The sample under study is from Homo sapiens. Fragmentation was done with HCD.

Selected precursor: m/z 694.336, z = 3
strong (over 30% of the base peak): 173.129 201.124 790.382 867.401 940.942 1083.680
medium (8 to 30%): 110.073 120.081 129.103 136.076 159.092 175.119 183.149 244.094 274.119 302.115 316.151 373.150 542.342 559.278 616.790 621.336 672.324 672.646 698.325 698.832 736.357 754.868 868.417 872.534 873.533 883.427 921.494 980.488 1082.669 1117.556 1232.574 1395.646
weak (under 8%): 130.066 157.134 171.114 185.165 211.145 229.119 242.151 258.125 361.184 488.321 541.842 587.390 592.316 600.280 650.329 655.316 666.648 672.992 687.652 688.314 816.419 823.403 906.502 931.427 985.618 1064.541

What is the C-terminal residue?
Arginine, i.e. R.

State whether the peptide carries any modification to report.
None to report.

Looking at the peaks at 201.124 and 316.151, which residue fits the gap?
With a residue mass of 115.027, aspartate (D) matches the gap of 115.027.

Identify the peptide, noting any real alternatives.
SLDWALYDHLMDFLADR - very likely

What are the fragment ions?
a2 173.129; y15²⁺ 940.942; y13²⁺ 790.382; b2 201.124; y7 867.401; y12²⁺ 754.868; y1 175.119; F immonium 120.081; DWA internal 373.150; y5 621.336; y8 980.488; W immonium 159.092; b3 316.151; y11 1395.646; DW internal 302.115; y10 1232.574; y9 1117.556; y9²⁺ 559.278; H immonium 110.073; y6 736.357; y11²⁺ M+1 698.832; y10²⁺ 616.790; y14²⁺ 883.427; DW-CO internal 274.119; y11²⁺ 698.325; Y immonium 136.076; y3 361.184; WA internal 258.125; LD internal 229.119

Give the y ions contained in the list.
y1, y3, y5, y6, y7, y8, y9, y10, y11, y12, y13, y14 and y15.

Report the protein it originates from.
Complement component 1 Q subcomponent-binding protein, mitochondrial (C1QBP, Q07021), residues 230 to 246.